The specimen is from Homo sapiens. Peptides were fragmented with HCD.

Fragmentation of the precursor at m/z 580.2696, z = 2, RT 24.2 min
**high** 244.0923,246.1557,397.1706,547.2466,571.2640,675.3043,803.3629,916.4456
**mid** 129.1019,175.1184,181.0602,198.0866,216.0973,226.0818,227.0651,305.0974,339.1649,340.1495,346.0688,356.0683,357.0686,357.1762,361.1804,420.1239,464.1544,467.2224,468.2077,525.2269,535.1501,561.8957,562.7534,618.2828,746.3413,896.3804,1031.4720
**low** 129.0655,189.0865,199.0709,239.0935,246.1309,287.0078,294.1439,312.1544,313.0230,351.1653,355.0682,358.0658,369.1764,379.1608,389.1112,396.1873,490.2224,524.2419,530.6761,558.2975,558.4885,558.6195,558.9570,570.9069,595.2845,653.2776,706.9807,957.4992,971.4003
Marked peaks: 175.1184 is y1 | 246.1557 is y2 | 361.1804 is y3 | 490.2224 is y4 | 547.2466 is y5 | 618.2828 is y6 | 675.3043 is y7 | 746.3413 is y8 | 803.3629 is y9 | 916.4456 is y10 | 1031.4720 is y11 | 244.0923 is b2 | 357.1762 is b3 | 226.0818 is b2-H2O | 227.0651 is b2-NH3 | 339.1649 is b3-H2O | 340.1495 is b3-NH3 | 396.1873 is b4-H2O | 397.1706 is b4-NH3 | 467.2224 is b5-H2O | 468.2077 is b5-NH3 | 524.2419 is b6-H2O | 525.2269 is b6-NH3 | 595.2845 is b7-H2O | 896.3804 is b10-H2O | 216.0973 is a2 | 571.2640 is precursor-H2O++ | 129.0655 is internal GA
Interpretation: QDLGAGAGEDAR
Estimated probability: 99%
Next best: n/a
Mods: none | Elemental formula: C45H74N16O20 | Calculated mass: 1158.5265 Da | Precursor mass error: -1.6 ppm | Bonds covered: 11 of 11 | Protein: Kallikrein-5 (KLK5, Q9Y337) | Protein positions: 48-59 | Observed mass: 1158.525 Da | Residues whose order the peaks leave open: none